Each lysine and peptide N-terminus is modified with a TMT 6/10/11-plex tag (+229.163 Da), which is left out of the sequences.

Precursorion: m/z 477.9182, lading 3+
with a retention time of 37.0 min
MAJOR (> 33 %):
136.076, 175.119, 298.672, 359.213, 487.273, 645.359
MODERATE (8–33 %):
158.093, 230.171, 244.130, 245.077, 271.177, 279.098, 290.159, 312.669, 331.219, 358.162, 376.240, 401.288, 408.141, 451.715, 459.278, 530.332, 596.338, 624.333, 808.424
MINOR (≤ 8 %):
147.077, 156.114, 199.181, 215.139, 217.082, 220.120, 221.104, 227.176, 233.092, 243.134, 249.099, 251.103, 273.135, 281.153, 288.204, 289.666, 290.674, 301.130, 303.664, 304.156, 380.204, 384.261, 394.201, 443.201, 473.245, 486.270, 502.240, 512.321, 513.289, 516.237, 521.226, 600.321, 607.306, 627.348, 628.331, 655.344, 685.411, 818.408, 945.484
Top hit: EQHYDELLR (confidence 99%)
Formula: C60[13C]4H99N16[15N]O20; Bond coverage: 8 of 8; Measured neutral mass: 1430.733 Da; Stretches of unproven order: none
Explained peaks:
- immonium Y, 136.076
- y1-NH3, 158.093
- y1, 175.119
- internal LL-CO, 199.181
- internal EL-CO, 215.139
- internal DE-CO, 217.082
- internal LL, 227.176
- cleaved tag, 230.171
- internal EL, 243.134
- internal DE, 245.077
- internal YD-CO, 251.103
- y2-NH3, 271.177
- internal HY-CO, 273.135
- internal YD, 279.098
- y2, 288.204
- internal HY, 301.130
- b3-H2O 2+, 303.664
- b3-NH3 2+, 304.156
- b3 2+, 312.669
- a1, 331.219
- internal DEL, 358.162
- b1, 359.213
- y3-NH3, 384.261
- b4 2+, 394.201
- y3, 401.288
- internal YDE, 408.141
- b5-NH3 2+, 443.201
- b5 2+, 451.715
- a2, 459.278
- y7 2+, 473.245
- b2, 487.273
- y4-H2O, 512.321
- b6 2+, 516.237
- internal YDEL, 521.226
- y4, 530.332
- a3, 596.338
- b3-NH3, 607.306
- b3, 624.333
- y5-H2O, 627.348
- y5-NH3, 628.331
- y5, 645.359
- y6, 808.424
- y7, 945.484

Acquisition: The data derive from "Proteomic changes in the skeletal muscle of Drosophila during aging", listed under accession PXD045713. Species sampled: Drosophila melanogaster. The study asks how the skeletal muscle proteome of Drosophila changes with age, as part of work on the ubiquitin-conjugating enzyme UBE2D/eff in proteostasis. Thoraces from young (1-week) and old (8-week) male w1118 flies (5 biological replicates each) were TMT-labelled, pooled and fractionated, so every run holds all samples. Conditions of this sample: run type: fraction series; strain: w1118; material: thorax (skeletal muscle), male; mixed conditions: age 1 week and 8 weeks; fraction: 1. Digestion of the proteins employed trypsin. Spectra from Orbitrap Fusion, fragmentation method HCD.